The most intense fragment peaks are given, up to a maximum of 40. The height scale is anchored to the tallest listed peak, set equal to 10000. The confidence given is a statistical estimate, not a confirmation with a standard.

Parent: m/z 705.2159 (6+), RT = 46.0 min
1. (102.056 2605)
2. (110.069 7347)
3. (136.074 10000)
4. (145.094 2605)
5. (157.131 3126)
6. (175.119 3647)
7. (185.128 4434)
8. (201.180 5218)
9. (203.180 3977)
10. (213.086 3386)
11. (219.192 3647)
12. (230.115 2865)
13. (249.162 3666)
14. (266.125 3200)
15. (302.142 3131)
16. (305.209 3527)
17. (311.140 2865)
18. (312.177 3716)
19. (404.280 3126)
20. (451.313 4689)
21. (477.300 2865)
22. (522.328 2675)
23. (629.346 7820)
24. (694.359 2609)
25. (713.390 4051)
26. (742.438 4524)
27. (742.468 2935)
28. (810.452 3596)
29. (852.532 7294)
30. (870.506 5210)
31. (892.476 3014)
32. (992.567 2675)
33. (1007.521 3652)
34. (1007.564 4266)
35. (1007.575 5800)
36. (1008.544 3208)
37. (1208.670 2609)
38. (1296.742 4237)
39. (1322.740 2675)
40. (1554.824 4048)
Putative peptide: [iTRAQ8plex]-K[iTRAQ8plex]DTLTEEETQFYIAETVLAIDSIHQLGFIHR
Confidence: 0.90
Other contenders: none found
PTMs: an iTRAQ 8-plex tag on the N-terminus and an iTRAQ 8-plex tag on K1
Share of listed intensity explained: 57%
Protein: non-specific serine/threonine protein kinase (STK38, A0ABI7ZQ13)
Position in protein: 181-211
Organism: Felis catus
Order not fixed by the main ion series: K1-D2, L4-E6, T9-Q10, F11-V17, L18-I23, G27-I29
Fragment matches:
| m/z | ion |
|---|---|
| 102.056 | immonium E |
| 110.069 | immonium H |
| 136.074 | immonium Y |
| 157.131 | int(IA-CO) |
| 175.119 | y1+ |
| 185.128 | int(IA) |
| 266.125 | int(HQ) |
| 305.209 | cleaved tag |
| 311.140 | int(FY) |
| 312.177 | y2+ |
| 477.300 | b3++ |
| 629.346 | y5+ |
| 742.438 | y6+ |
| 810.452 | y14++ |
| 852.532 | b2+ |
| 870.506 | y7+ |
| 892.476 | b10++ |
| 1007.564 | y8+ |
| 1296.742 | b6+ |
| 1554.824 | b8+ |

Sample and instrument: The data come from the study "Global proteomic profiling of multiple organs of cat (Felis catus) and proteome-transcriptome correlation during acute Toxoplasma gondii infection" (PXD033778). In terms of species, the sample is from Felis catus. Sample details: time: 7 days post-infection. Digestion: trypsin. What were the spectra measured on? TripleTOF 5600.